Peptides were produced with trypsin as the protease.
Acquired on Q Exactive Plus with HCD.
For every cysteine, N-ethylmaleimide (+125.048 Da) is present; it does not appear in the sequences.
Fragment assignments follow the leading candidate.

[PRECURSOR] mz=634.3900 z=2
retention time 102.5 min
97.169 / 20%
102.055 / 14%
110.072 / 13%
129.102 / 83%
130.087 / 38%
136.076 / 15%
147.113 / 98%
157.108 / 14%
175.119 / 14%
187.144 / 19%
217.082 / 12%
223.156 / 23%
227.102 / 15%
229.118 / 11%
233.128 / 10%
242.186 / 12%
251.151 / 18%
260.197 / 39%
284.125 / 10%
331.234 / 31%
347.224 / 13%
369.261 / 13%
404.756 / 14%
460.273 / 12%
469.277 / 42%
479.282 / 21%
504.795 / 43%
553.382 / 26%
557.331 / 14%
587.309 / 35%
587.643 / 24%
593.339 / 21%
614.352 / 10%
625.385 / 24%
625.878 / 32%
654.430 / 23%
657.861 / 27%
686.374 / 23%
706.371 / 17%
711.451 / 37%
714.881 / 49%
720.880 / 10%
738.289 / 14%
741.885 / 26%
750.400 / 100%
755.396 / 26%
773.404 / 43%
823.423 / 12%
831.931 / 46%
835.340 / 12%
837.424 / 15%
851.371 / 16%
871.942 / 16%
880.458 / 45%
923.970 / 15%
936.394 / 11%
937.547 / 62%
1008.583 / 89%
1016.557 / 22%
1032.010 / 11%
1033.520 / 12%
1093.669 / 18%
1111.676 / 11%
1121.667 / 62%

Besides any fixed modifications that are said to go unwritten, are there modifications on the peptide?
No reportable modification.

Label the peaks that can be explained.
102.055 imm(E)
129.102 y(1)-H2O
130.087 y(1)-NH3
147.113 y(1)
227.102 int(PE)
242.186 y(2)-H2O
260.197 y(2)
284.125 int(GPE)
331.234 y(3)
347.224 b(7)-H2O^2
369.261 b(3)
404.756 b(8)^2
460.273 y(4)
469.277 b(9)^2
504.795 b(10)^2
553.382 b(5)
557.331 y(5)
614.352 y(6)
625.385 precursor-H2O^2
625.878 precursor-NH3^2
654.430 b(6)
711.451 b(7)
937.547 b(9)
1008.583 b(10)
1093.669 y(11)-H2O
1111.676 y(11)
1121.667 b(11)

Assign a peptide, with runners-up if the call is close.
RIVALTGPEALK
Reliability: high

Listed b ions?
b3, b5, b6, b7, b8, b9, b10 and b11.

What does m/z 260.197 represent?
The ion y(2) gives the peak at m/z 260.197; it corresponds to the last 2 residues (LK), charge 1+.

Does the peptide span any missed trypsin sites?
The peptide has 1, after R1.